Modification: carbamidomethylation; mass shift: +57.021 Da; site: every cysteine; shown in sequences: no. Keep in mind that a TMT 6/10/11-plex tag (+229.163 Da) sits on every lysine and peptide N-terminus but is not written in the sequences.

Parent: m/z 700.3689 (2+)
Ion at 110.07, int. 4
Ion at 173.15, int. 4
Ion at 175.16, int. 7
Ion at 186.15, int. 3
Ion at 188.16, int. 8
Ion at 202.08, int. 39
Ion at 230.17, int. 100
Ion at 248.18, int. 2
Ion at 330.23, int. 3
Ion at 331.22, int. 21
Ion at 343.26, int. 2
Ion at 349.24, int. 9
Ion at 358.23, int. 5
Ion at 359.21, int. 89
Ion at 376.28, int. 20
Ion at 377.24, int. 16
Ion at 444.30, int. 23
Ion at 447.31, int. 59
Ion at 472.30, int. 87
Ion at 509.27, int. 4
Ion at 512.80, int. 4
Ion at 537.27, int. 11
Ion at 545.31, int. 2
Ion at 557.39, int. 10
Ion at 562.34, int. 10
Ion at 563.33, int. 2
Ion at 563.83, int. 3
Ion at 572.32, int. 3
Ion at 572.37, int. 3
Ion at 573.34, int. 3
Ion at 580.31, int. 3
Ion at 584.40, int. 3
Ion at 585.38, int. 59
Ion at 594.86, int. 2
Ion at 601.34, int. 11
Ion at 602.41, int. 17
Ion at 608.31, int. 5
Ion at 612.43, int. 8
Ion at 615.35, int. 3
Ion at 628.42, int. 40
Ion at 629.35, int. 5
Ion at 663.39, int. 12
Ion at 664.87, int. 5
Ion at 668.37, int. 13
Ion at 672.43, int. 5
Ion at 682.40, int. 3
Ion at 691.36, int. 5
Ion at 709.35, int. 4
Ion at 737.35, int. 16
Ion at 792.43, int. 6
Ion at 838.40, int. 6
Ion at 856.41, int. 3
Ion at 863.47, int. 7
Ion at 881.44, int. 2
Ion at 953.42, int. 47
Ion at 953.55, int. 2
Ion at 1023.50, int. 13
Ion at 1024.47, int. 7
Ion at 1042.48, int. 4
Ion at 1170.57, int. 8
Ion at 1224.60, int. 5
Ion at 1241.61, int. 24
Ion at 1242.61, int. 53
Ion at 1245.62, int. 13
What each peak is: tag ion at 230.17, a1 at 349.24, y1 at 376.28, b1 at 377.24, y2 at 447.31, a2 at 509.27, b2 at 537.27, y3-NH3 at 545.31, y3 at 562.34, a3 at 580.31, b3 at 608.31, y4 at 663.39, precursor-H2O 2+ at 691.36, a4 at 709.35, b4 at 737.35, y5 at 792.43, b5 at 838.40, y6 at 863.47, b6 at 953.42, y7 at 1023.50, b7 at 1024.47
Peptide call: FCAETN[Deamidated]AK, 99%
Modifications: deamidation on N6; Formula: C55[13C]8H100N12[15N]2O19S; Precursor mass error: +1.0 ppm; Intensity explained: 37%; Bond coverage: 7 of 7; Precursor neutral mass: 1398.723 Da

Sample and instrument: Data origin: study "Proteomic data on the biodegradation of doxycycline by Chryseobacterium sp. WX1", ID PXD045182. Taxon: Chryseobacterium sp. P567. The protease used was trypsin. Spectra were acquired by HCD fragmentation; the instrument was Orbitrap Exploris 480.